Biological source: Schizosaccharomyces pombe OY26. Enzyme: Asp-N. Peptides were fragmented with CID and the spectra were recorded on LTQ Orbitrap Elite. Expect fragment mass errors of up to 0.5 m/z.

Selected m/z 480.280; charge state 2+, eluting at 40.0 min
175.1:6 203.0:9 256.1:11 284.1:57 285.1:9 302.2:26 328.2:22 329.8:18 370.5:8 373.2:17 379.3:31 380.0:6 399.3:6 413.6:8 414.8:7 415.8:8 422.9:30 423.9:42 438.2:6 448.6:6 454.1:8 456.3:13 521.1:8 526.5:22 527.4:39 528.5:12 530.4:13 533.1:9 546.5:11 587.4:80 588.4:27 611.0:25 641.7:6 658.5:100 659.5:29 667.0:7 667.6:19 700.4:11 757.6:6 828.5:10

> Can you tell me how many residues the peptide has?
It has 10 residues.

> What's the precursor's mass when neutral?
Using (m/z − 1.00728) × 2, the mass is 958.545 Da.

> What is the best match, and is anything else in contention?
DSVAGAKAKL (0.99)

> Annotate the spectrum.
175.1 a2+, 203.0 b2+, 284.1 b3-H2O+, 302.2 b3+, 329.8 y7++, 373.2 b4+, 379.3 y8++, 422.9 y9++, 530.4 y5+, 587.4 y6+, 588.4 y6+ isotope, 658.5 y7+, 659.5 y7+ isotope, 700.4 b8+, 757.6 y8+, 828.5 b9+